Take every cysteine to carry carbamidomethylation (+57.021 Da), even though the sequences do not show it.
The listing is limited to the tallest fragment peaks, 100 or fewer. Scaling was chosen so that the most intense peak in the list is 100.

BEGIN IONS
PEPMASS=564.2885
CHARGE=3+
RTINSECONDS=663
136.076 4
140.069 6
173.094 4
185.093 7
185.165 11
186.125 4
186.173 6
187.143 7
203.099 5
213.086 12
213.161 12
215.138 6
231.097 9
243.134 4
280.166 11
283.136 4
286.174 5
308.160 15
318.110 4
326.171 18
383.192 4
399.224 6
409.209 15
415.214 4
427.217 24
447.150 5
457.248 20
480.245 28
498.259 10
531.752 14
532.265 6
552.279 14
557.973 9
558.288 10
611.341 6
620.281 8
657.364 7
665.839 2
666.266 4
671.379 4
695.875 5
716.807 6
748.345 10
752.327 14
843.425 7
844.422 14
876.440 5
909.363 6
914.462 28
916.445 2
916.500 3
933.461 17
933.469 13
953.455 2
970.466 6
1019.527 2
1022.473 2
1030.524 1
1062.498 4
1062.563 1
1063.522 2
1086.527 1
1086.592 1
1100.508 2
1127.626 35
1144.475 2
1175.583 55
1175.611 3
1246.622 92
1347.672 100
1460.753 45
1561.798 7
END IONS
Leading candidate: ETLTALEGKQDEQTK, probability 99%
Modifications: none | Chemical formula: C70H119N19O29 | Calculated monoisotopic mass: 1689.8421 Da | Error: +0.9 ppm | Matched intensity: 57%
Fragment matches: 187.14 = internal TL-CO; 203.10 = a_2+; 213.09 = b_2-H2O+; 215.14 = internal TL; 231.10 = b_2+; 243.13 = internal LE; 286.17 = internal LTA; 326.17 = b_3-H2O+; 415.21 = internal TALE; 427.22 = b_4-H2O+; 498.26 = b_5-H2O+; 531.75 = y_9++; 558.29 = parent-H2O+++; 611.34 = b_6-H2O+; 620.28 = y_5+; 748.35 = y_6+; 876.44 = y_7+; 916.45 = y_8-NH3+; 933.46 = y_8+; 1062.50 = y_9+; 1175.58 = y_10+; 1246.62 = y_11+; 1347.67 = y_12+; 1460.75 = y_13+; 1561.80 = y_14+

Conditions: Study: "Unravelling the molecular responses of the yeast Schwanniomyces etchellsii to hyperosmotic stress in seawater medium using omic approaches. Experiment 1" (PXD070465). Experimental condition: organism: Schwanniomyces etchellsii; strain: CECT 11406; material: yeast cells. Protein digestion was performed with trypsin. Instrument: TripleTOF 6600+.